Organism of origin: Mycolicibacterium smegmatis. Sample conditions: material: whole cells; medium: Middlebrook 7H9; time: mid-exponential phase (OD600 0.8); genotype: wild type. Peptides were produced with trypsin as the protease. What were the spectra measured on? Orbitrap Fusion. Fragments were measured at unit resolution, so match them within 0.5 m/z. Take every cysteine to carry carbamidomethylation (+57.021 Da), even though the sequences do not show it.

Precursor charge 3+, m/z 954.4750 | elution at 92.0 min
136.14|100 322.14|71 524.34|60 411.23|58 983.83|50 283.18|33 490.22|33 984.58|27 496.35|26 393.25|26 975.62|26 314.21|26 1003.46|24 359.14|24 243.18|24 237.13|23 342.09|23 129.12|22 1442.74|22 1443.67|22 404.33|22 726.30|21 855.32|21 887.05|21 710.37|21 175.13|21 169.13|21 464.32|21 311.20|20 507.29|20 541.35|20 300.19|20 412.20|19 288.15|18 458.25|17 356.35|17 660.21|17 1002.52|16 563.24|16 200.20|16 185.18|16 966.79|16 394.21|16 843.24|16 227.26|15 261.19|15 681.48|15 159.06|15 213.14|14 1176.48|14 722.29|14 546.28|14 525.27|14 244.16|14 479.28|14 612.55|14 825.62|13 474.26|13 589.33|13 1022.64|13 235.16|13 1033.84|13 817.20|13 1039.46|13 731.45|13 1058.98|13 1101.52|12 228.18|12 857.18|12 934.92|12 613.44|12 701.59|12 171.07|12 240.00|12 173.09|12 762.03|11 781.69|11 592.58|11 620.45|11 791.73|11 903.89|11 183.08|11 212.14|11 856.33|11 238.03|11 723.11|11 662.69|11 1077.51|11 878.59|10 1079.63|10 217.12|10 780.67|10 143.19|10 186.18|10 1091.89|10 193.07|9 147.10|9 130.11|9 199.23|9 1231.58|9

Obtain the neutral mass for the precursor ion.
It is 2860.403 Da, since (m/z − 1.00728) × 3 gives that value.

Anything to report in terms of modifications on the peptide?
Nope.

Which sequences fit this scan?
TGYVAAFSVPANQLPDEVFENAHSGIK - confident, 99%

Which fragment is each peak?
129.12  y(1)-H2O
136.14  Y immonium
147.10  y(1)
159.06  b(2)
243.18  y(2)-NH3
300.19  y(3)-NH3
322.14  b(3)
404.33  y(4)
474.26  b(5)-H2O
524.34  y(5)-NH3
525.27  y(5)-NH3 isotope
541.35  y(5)
563.24  b(6)
612.55  y(6)
710.37  b(7) or b(14)²⁺
726.30  y(7)
855.32  y(8)
856.33  y(8) isotope
934.92  y(17)²⁺
983.83  y(18)²⁺
1002.52  y(9)
1101.52  y(10)
1442.74  y(13)
1443.67  y(13) isotope